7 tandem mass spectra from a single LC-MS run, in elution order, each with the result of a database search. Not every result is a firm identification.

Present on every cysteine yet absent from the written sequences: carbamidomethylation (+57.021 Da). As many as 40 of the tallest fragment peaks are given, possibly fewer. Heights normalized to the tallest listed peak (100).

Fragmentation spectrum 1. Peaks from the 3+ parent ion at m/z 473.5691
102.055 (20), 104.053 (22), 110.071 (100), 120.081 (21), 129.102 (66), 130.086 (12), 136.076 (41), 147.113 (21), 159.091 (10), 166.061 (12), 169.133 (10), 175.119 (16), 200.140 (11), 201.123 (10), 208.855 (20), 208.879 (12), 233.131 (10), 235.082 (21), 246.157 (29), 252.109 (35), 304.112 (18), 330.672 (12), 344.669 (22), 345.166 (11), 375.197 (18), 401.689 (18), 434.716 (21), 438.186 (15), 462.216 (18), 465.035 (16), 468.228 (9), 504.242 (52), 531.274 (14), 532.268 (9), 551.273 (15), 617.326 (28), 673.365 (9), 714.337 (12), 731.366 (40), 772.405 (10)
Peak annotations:
- 102.055: imm(E)
- 110.071: imm(H)
- 159.091: imm(W)
- 175.119: y(1)
- 235.082: b(2)-NH3
- 246.157: y(2)
- 252.109: b(2)
- 344.669: b(5)^2+
- 375.197: y(3)
- 401.689: b(6)^2+
- 434.716: y(7)^2+
- 438.186: b(3)
- 504.242: y(4)
- 551.273: b(4)
- 617.326: y(5)
- 714.337: y(6)-NH3
- 731.366: y(6)
Possible identities:
1. NHWLHNIEEAR (0.99)

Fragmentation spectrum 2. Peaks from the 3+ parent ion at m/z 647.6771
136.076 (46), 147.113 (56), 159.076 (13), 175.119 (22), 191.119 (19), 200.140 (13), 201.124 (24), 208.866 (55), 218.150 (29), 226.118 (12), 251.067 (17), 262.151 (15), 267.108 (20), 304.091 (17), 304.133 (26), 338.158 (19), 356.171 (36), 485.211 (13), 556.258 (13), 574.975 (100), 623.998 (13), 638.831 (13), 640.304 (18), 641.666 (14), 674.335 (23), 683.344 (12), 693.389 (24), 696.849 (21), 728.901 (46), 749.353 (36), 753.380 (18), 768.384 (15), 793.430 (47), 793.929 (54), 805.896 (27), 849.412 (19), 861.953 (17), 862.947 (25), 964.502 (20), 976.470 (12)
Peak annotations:
- 147.113: y(1)
- 159.076: internal AS
- 191.119: a(2)
- 200.140: y(2)-H2O
- 201.124: y(2)-NH3
- 218.150: y(2)
- 267.108: internal HE
- 338.158: b(3)-H2O
- 356.171: b(3)
- 485.211: b(4)
- 556.258: b(5)
- 574.975: y(16)^3+
- 623.998: y(17)^3+
- 641.666: p-H2O^3+
- 693.389: y(13)^2+
- 728.901: y(14)^2+
- 749.353: b(14)^2+
- 793.430: y(15)^2+
- 793.929: y(15)^2+ M+1
- 805.896: b(15)^2+
- 861.953: y(16)^2+
Possible identities:
1. AFHEASVSQDRPTAILAK (0.90)

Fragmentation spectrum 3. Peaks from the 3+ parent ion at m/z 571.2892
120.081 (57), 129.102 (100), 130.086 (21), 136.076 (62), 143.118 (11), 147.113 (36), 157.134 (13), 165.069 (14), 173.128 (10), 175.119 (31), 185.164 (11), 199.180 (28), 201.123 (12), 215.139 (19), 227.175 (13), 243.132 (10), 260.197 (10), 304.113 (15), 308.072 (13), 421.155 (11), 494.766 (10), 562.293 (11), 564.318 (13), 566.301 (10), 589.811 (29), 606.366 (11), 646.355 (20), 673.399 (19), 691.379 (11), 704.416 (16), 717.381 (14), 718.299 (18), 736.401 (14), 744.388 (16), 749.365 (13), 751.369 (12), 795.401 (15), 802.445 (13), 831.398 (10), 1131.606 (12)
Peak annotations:
- 120.081: imm(F)
- 129.102: y(1)-H2O
- 130.086: y(1)-NH3
- 147.113: y(1)
- 308.072: b(2)
- 421.155: b(3)
- 589.811: y(10)^2+
- 606.366: y(5)
- 646.355: y(11)^2+
Possible identities:
1. M(+15.99)CIITNNDKFVNVK (0.90)

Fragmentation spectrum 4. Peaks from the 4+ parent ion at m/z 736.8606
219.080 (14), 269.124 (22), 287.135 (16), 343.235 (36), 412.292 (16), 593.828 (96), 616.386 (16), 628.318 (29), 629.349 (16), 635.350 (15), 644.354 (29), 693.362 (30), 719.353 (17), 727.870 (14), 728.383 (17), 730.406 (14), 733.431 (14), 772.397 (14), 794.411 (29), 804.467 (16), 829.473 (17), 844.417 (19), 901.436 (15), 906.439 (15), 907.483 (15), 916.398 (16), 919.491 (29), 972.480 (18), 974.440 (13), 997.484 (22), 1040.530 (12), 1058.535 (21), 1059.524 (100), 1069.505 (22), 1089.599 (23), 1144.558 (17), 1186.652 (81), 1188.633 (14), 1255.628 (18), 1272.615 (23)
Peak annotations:
- 693.362: y(7)
- 730.406: y(8)-CH4SO
- 794.411: y(8)
- 997.484: b(9)
- 1144.558: b(10)
- 1272.615: b(11)
Possible identities:
1. FLNNGHSVQFQPSPGNPSELTGGM(+15.99)LTAK (0.60)
2. something else (0.40)

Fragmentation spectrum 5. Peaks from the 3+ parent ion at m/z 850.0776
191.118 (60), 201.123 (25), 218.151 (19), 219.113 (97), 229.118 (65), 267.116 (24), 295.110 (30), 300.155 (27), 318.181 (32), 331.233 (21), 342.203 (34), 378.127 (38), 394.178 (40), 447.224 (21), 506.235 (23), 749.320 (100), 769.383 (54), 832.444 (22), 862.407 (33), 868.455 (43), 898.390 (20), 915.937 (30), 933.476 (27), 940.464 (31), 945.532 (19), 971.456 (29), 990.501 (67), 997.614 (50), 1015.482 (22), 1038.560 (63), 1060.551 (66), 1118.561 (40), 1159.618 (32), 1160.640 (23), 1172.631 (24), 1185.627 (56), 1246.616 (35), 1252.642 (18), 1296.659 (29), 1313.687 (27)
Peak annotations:
- 267.116: a(2)
- 295.110: b(2)
- 394.178: b(3)
- 940.464: y(8)
- 1118.561: y(20)-H2O^2+
- 1252.642: y(11)
Possible identities:
1. M(+15.99)FVLDEADVM(+15.99)IALQGHQDQSIR (0.60)
2. something else (0.40)
Probably mixed in: FDDYVDLQSDELLK, charge 2, m/z 850.41; its peaks: b(3) 378.127, y(7) 832.444, y(8) 945.532, y(9) 1060.551, y(10) 1159.618

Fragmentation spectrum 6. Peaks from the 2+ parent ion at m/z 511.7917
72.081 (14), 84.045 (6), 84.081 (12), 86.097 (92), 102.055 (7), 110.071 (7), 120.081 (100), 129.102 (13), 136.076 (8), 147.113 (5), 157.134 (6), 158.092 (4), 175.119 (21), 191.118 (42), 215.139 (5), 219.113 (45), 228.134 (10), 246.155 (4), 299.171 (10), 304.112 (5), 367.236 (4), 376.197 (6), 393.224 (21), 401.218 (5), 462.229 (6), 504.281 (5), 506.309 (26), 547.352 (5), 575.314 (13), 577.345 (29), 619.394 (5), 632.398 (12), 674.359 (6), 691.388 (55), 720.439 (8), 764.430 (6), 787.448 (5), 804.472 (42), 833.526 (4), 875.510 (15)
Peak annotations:
- 86.097: imm(L/I)
- 120.081: imm(F)
- 158.092: y(1)-NH3
- 175.119: y(1)
- 191.118: a(2)
- 219.113: b(2)
- 228.134: internal LN
- 246.155: y(2)
- 299.171: internal ALN
- 376.197: y(3)-NH3
- 393.224: y(3)
- 506.309: y(4)
- 577.345: y(5)
- 674.359: y(6)-NH3
- 691.388: y(6)
- 787.448: y(7)-NH3
- 804.472: y(7)
- 875.510: y(8)
Possible identities:
1. FALNALFAR (0.50)
2. FALNAIFAR (0.50)
These differ only by I and L, which have the same mass.

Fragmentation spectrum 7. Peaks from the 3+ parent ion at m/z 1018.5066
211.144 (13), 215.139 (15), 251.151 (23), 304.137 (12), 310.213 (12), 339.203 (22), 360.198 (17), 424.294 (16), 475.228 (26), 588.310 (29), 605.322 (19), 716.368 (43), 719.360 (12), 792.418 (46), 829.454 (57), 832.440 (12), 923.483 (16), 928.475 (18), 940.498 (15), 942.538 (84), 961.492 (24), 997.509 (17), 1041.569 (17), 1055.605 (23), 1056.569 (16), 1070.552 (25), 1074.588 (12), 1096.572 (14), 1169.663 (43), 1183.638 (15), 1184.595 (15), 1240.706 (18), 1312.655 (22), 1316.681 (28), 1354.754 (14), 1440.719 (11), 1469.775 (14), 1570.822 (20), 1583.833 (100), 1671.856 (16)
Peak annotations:
- 251.151: b(2)
- 923.483: y(8)
- 940.498: b(8)
- 997.509: b(9)
- 1070.552: y(9)
- 1096.572: b(10)
- 1183.638: y(10)
- 1440.719: y(12)
Possible identities:
1. LHISNLDFGVSDSDIQELFSEFGDLKK (0.90)

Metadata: The sample was prepared from Pocillopora acuta. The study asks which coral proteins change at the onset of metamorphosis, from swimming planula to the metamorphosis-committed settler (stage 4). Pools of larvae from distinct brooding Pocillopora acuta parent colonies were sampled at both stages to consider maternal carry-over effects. Pools of 10 larvae extracted with TFA and neutralised with Tris, reduced (TCEP), alkylated (chloroacetamide), trypsin-digested and C18-desalted. NanoLC on CSH C18 with a 45 min gradient, Q Exactive HF, positive ESI, Top20 DDA. Recorded for this sample: material: whole larvae (pool of 10); time: stage 4 settler. Proteins were digested with trypsin. Run on Q Exactive HF, fragmented with HCD.